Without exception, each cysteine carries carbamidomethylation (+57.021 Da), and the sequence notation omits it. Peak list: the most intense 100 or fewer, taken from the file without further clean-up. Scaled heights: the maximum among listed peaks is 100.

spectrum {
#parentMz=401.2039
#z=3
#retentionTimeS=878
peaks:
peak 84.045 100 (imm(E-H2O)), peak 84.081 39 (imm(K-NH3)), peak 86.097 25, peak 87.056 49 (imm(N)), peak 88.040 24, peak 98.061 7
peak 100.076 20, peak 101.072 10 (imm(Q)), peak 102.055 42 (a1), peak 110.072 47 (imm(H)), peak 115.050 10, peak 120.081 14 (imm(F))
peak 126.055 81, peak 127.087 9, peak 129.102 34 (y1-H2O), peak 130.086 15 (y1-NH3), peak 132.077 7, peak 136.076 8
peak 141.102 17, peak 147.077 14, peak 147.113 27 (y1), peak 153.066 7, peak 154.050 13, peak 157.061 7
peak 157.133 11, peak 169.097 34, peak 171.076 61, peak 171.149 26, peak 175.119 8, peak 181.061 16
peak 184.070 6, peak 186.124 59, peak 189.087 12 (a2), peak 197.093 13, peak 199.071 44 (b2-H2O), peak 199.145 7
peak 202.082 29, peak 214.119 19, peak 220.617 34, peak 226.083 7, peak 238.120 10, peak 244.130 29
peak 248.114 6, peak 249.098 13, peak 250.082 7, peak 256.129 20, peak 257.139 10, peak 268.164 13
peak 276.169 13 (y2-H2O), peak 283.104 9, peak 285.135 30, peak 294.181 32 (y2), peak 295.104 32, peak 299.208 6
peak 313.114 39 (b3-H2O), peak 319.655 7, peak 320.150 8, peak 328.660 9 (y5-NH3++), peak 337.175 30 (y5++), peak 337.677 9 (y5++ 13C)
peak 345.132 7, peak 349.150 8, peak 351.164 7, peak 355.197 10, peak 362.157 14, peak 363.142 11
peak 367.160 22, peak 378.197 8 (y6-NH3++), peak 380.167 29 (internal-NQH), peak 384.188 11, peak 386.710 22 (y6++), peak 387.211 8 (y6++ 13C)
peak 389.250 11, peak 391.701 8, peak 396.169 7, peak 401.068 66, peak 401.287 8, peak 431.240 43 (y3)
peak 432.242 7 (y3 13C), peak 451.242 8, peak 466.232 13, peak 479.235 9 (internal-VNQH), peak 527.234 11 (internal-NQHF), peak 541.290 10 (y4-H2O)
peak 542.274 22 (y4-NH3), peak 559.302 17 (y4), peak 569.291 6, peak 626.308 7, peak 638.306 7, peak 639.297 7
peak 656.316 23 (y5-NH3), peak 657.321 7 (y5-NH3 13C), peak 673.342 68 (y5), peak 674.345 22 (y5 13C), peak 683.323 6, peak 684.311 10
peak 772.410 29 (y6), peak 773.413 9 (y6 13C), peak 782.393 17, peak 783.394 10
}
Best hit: ESNVVNQHFK (99%)
Calculated mass: 1200.5887 Da; Intensity explained: 46%; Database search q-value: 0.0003; Source protein: 60S ribosomal protein L28 (PF3D7_1142500, Q8IHU0); Residues: 73-82; Order not fixed by the main ion series: E1-V4

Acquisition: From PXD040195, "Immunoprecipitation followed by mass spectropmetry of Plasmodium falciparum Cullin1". The sample derives from Plasmodium falciparum 3D7. Conditions of this sample: material: parasite lysate (asexual erythrocytic stages); genotype: GFP-expressing control; treatment: GFP-Trap immunoprecipitation; time: asynchronous culture; medium: RPMI 1640-albumax with human erythrocytes; extract: GFP-Trap eluate, in-gel tryptic digest. The peptides result from digestion with trypsin. These are HCD spectra acquired on Q Exactive HF.